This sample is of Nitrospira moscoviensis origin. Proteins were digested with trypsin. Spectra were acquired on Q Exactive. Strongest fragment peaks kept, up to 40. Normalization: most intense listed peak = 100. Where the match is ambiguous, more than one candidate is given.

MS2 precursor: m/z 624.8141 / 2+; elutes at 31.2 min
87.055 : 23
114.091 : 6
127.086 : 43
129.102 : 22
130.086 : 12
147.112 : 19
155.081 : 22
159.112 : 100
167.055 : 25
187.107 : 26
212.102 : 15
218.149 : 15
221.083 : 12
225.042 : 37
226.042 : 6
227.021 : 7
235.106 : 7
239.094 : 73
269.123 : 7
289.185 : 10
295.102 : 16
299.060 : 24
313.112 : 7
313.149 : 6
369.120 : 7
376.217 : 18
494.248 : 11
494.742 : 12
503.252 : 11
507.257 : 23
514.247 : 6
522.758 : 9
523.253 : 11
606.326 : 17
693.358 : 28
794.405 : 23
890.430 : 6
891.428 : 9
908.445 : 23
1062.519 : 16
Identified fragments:
ion	m/z
y1 +K	147.112
y2 +A	218.149
y3 +A	289.185
y4 +S	376.217
y5 +M	507.257
y6 +V	606.326
y7 +S	693.358
y8 +T	794.405
y9 +N	908.445
y10²⁺ +P	503.252
y11 +G	1062.519
b2 +SV	187.107
y1-H2O	129.102
y1-NH3	130.086
y9-H2O	890.430
y10-H2O²⁺	494.248
y10-NH3²⁺	494.742
y11-H2O²⁺	522.758
y11-NH3²⁺	523.253
a2	159.112
internal GP-CO	127.086
internal GP	155.081
internal PN	212.102
internal GPN	269.123
internal PNT	313.149
N immonium	87.055
Top hit: SVGPNTSVMSAAK
Posterior probability: 0.99
Also possible: none
Mods: none | Chemical formula: C51H89N15O19S | Calculated monoisotopic mass: 1247.6180 Da | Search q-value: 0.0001 | Protein: CBS domain-containing protein (NITMOv2_1735, A0A0K2GB32) | Protein positions: 15-27 | Protein's organism: Nitrospira moscoviensis | Neutral mass: 1247.614 Da | Order taken from the database: S1-V2